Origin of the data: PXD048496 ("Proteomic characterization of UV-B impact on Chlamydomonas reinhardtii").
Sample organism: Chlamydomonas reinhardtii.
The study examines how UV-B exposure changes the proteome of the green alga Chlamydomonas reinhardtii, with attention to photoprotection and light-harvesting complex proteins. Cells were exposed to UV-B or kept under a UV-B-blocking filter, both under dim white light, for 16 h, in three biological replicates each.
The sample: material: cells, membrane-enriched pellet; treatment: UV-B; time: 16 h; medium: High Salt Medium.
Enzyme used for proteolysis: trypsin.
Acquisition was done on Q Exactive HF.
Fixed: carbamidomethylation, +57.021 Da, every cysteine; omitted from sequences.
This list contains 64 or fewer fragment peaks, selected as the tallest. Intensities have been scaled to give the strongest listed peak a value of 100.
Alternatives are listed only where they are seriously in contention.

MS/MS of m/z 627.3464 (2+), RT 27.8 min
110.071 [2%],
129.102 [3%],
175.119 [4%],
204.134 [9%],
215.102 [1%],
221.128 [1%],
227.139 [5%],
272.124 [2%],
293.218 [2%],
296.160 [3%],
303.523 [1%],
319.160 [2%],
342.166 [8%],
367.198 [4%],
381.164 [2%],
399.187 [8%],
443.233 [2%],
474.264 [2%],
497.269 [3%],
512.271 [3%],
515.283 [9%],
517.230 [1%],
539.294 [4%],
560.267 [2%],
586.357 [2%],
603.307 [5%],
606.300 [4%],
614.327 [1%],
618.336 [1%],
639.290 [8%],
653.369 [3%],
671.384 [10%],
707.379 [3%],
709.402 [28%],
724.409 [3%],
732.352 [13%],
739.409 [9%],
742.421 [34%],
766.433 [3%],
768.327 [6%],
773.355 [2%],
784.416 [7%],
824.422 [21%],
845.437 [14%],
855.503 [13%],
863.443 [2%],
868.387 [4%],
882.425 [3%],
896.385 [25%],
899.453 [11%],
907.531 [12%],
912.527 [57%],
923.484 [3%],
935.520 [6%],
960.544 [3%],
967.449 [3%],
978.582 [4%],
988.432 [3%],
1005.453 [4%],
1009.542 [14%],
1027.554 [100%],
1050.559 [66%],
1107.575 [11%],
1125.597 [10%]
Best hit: (+27.99)-VVDGLARPVDGK
Probability: 0.80
Explained peaks:
204.134	y2
319.160	y3
515.283	y5
671.384	y6
742.421	y7
855.503	y8
912.527	y9
1027.554	y10
227.139	b2
342.166	b3
399.187	b4
512.271	b5
739.409	b7
1050.559	b10
1107.575	b11
129.102	y1-H2O
497.269	y5-H2O
653.369	y6-H2O
724.409	y7-H2O
1009.542	y10-H2O
618.336	p-H2O++
215.102	internal-VD
272.124	internal-VDG